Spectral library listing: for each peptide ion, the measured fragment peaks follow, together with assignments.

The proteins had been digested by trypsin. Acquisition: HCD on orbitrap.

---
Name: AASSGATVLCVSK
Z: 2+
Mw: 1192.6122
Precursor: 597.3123
ions:
  - [129.067, 1172, "internal GA"]
  - [129.103, 2598, "y1-H2O"]
  - [136.076, 1874]
  - [143.082, 9106, "b2"]
  - [147.077, 3127, "internal SS-CO"]
  - [147.113, 1541, "y1"]
  - [149.045, 3281]
  - [157.061, 883, "internal SS-H2O"]
  - [167.056, 1298]
  - [169.097, 1411]
  - [169.134, 1239]
  - [175.072, 2124, "internal SS"]
  - [182.157, 863]
  - [185.093, 1104]
  - [185.166, 1328]
  - [197.130, 1207]
  - [201.125, 917, "internal TV"]
  - [209.092, 898]
  - [211.943, 823]
  - [212.102, 3740, "b3-H2O"]
  - [214.083, 1959, "internal SSG-H2O"]
  - [226.456, 1715]
  - [230.115, 2563, "b3"]
  - [232.094, 1012, "internal SSG"]
  - [234.145, 3323, "y2"]
  - [239.114, 2052]
  - [254.112, 1537]
  - [281.120, 877]
  - [299.137, 1276, "b4-H2O"]
  - [301.122, 846]
  - [333.214, 901, "y3"]
  - [359.173, 2334]
  - [360.028, 1256]
  - [401.988, 929]
  - [403.191, 768]
  - [417.215, 923, "internal TVLC"]
  - [436.224, 4292, "y4"]
  - [473.757, 1836, "y10-H2O 2+"]
  - [474.159, 775]
  - [475.004, 1865]
  - [476.005, 7686]
  - [485.234, 891]
  - [508.267, 1006]
  - [517.273, 2576, "y11-H2O 2+"]
  - [527.269, 905]
  - [545.280, 983]
  - [549.307, 4292, "y5"]
  - [564.080, 1731]
  - [569.283, 1344]
  - [588.319, 966, "precursor-H2O 2+"]
  - [648.371, 3784, "y6"]
  - [701.339, 991]
  - [718.036, 807]
  - [731.397, 891]
  - [749.427, 8228, "y7"]
  - [818.449, 1052]
  - [820.463, 2969, "y8"]
  - [859.463, 1135, "y9-H2O"]
  - [877.479, 10000, "y9"]
  - [939.479, 1066]
  - [964.516, 6934, "y10"]
  - [965.507, 1703]
  - [1033.528, 854, "y11-H2O"]
  - [1051.550, 6514, "y11"]
Posterior probability: 0.99